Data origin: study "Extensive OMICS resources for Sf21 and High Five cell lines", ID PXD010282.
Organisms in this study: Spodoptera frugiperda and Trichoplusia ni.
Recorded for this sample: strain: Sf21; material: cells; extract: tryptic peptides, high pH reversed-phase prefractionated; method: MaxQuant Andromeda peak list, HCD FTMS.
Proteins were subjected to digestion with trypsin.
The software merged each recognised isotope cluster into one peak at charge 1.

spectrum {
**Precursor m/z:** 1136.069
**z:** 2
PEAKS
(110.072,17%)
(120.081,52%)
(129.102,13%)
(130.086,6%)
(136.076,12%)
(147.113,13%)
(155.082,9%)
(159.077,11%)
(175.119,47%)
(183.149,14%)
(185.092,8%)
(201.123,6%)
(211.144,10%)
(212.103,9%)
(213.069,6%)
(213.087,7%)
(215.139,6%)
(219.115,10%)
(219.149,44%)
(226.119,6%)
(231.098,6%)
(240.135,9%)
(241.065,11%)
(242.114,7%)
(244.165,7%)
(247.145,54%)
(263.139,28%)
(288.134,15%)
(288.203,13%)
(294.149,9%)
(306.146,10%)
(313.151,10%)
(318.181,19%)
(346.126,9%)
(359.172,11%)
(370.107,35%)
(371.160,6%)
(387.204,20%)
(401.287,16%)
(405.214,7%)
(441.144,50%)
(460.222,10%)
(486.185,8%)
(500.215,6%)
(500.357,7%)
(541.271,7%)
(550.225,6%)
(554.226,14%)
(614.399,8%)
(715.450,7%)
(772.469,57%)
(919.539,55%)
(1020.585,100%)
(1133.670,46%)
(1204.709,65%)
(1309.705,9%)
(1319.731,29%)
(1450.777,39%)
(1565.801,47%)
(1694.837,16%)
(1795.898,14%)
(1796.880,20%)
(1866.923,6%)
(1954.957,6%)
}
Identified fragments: 120.081 (imm F); 159.077 (AS internal); 175.119 (y1); 213.087 (TE-H2O internal); 215.139 (LT internal); 219.115 (FA internal); 219.149 (a2); 231.098 (TE internal); 247.145 (b2); 288.134 (FAS-H2O internal); 288.203 (y2); 306.146 (FAS internal); 318.181 (b3); 346.126 (TED internal); 387.204 (b4-H2O); 401.287 (y3); 405.214 (b4); 500.357 (y4); 614.399 (y5); 715.450 (y6); 772.469 (y7); 919.539 (y8); 1020.585 (y9); 1133.670 (y10); 1204.709 (y11); 1319.731 (y12); 1450.777 (y13); 1565.801 (y14); 1694.837 (y15); 1795.898 (y16); 1866.923 (y17)
Peptide: VFASATEDMDALTFGTNVLLR
Posterior probability: 99%
Mods: none | Formula: C100H159N25O33S | Theoretical neutral mass: 2270.1253 Da | Matched intensity: 68% | Bond coverage: 19 of 20